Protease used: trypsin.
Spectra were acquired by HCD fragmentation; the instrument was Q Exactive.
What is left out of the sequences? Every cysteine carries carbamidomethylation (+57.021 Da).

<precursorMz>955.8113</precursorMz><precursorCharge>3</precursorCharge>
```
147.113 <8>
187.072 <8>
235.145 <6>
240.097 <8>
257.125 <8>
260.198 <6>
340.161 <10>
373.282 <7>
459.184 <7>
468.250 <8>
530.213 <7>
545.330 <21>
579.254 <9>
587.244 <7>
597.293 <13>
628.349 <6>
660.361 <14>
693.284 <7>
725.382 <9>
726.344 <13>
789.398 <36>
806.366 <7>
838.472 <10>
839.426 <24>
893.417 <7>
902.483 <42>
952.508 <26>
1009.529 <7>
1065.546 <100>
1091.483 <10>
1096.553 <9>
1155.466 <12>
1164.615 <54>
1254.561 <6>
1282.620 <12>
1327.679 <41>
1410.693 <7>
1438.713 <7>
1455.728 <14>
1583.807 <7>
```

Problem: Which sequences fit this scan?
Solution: NPQKEEIIGSGEQQYVYIEDGDLIK [firm]

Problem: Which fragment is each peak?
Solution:
y1 +K	147.113
y2 +I	260.198
y3 +L	373.282
y5 +GD	545.330
y6 +D	660.361
y7 +E	789.398
y8 +I	902.483
y9 +Y	1065.546
y10 +V	1164.615
y11 +Y	1327.679
y12 +Q	1455.728
y13 +Q	1583.807
b3 +NPQ	340.161
b4 +K	468.250
b5 +E	597.293
b6 +E	726.344
b7 +I	839.426
b8 +I	952.508
b9 +G	1009.529
b10 +S	1096.553
b12 +GE	1282.620
b13 +Q	1410.693
y12-NH3	1438.713
int(GE)	187.072
int(QQ)	257.125
int(PQKEEI)	725.382